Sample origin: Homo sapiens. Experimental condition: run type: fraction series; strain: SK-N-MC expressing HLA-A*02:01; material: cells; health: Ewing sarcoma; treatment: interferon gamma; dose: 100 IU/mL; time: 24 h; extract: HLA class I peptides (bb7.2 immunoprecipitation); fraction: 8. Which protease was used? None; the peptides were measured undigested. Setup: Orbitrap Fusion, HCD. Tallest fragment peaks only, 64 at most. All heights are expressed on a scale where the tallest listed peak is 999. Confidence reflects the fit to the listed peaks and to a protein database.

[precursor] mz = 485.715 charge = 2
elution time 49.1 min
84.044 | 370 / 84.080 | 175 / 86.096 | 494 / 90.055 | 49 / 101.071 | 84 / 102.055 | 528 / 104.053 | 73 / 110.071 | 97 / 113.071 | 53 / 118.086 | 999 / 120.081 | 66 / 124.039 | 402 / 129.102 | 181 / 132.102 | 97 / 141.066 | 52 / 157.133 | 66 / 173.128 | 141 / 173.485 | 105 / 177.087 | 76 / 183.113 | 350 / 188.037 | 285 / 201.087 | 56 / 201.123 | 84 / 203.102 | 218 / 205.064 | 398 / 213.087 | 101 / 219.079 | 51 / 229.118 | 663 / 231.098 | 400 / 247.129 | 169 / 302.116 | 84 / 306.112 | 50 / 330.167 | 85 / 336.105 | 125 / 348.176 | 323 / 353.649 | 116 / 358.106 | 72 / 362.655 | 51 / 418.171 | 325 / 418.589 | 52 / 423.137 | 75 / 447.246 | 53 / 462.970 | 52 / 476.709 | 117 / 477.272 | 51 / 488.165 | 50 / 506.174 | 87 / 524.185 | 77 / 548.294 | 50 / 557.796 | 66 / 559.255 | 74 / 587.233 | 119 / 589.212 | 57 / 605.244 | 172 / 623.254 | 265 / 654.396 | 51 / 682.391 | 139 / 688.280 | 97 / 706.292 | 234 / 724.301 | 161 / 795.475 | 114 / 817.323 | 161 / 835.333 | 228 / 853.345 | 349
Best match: GM[Oxidation]MSTVTEV (0.98)
Explained intensity: 64%
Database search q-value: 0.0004
Species: Homo sapiens
Stretches of unproven order: G1-M2
Peaks accounted for:
84.044 | 370 <Imm-E-H2O> / 84.080 | 175 <?> / 86.096 | 494 <?> / 90.055 | 49 <?> / 101.071 | 84 <?> / 102.055 | 528 <Imm-E> / 104.053 | 73 <Imm-M> / 110.071 | 97 <?> / 113.071 | 53 <?> / 118.086 | 999 <y1> / 120.081 | 66 <?> / 124.039 | 402 <?> / 129.102 | 181 <?> / 132.102 | 97 <?> / 141.066 | 52 <b2-CH4SO> / 157.133 | 66 <?> / 173.128 | 141 <internal TV-CO> / 173.485 | 105 <?> / 177.087 | 76 <?> / 183.113 | 350 <internal TV-H2O> / 188.037 | 285 <?> / 201.087 | 56 <?> / 201.123 | 84 <internal TV> / 203.102 | 218 <internal TE-CO> / 205.064 | 398 <b2> / 213.087 | 101 <internal TE-H2O> / 219.079 | 51 <internal MS> / 229.118 | 663 <y2-H2O> / 231.098 | 400 <internal TE> / 247.129 | 169 <y2> / 302.116 | 84 <?> / 306.112 | 50 <?> / 330.167 | 85 <y3-H2O> / 336.105 | 125 <b3> / 348.176 | 323 <y3> / 353.649 | 116 <?> / 358.106 | 72 <?> / 362.655 | 51 <?> / 418.171 | 325 <?> / 418.589 | 52 <?> / 423.137 | 75 <b4> / 447.246 | 53 <y4> / 462.970 | 52 <?> / 476.709 | 117 <p-H2O²⁺> / 477.272 | 51 <?> / 488.165 | 50 <?> / 506.174 | 87 <b5-H2O> / 524.185 | 77 <b5> / 548.294 | 50 <y5> / 557.796 | 66 <?> / 559.255 | 74 <b6-CH4SO> / 587.233 | 119 <?> / 589.212 | 57 <?> / 605.244 | 172 <b6-H2O> / 623.254 | 265 <b6> / 654.396 | 51 <?> / 682.391 | 139 <?> / 688.280 | 97 <?> / 706.292 | 234 <b7-H2O> / 724.301 | 161 <b7> / 795.475 | 114 <?> / 817.323 | 161 <?> / 835.333 | 228 <b8-H2O> / 853.345 | 349 <b8>